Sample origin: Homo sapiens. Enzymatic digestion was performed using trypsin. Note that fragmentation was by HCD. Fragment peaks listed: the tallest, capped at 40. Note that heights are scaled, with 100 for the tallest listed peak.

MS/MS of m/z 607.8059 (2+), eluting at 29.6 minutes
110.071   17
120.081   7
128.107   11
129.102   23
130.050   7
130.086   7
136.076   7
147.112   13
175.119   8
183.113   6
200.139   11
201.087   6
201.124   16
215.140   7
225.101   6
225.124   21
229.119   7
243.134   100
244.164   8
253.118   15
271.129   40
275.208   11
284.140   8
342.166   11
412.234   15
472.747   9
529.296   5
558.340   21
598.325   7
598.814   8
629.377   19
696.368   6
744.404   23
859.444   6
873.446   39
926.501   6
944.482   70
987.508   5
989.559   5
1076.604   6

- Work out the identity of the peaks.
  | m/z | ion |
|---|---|
| 147.112 | y1 |
| 275.208 | y2 |
| 558.340 | y4 |
| 629.377 | y5 |
| 744.404 | y6 |
| 873.446 | y7 |
| 944.482 | y8 |
| 472.747 | y8(2+) |
| 271.129 | b2 |
| 342.166 | b3 |
| 129.102 | y1-18 |
| 130.086 | y1-17 |
| 253.118 | b2-18 |
| 130.050 | a1 |
| 243.134 | a2 |
| 201.087 | internal-AE |
| 284.140 | internal-PW |
| 412.234 | internal-PWK |

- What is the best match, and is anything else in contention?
  (+42.01)-DLAEDAPWKK - confident, 99%

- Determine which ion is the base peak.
  The ion a2 gives the peak at m/z 243.134; it corresponds to the first 2 residues (DL), charge 1+, minus CO.

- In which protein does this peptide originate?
  Filamin-A (FLNA, P21333), residues 34 to 43 (not unique: other genes encoding it, 2).

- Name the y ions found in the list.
  y1, y2, y4, y5, y6, y7 and y8.

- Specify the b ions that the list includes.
  b2 and b3.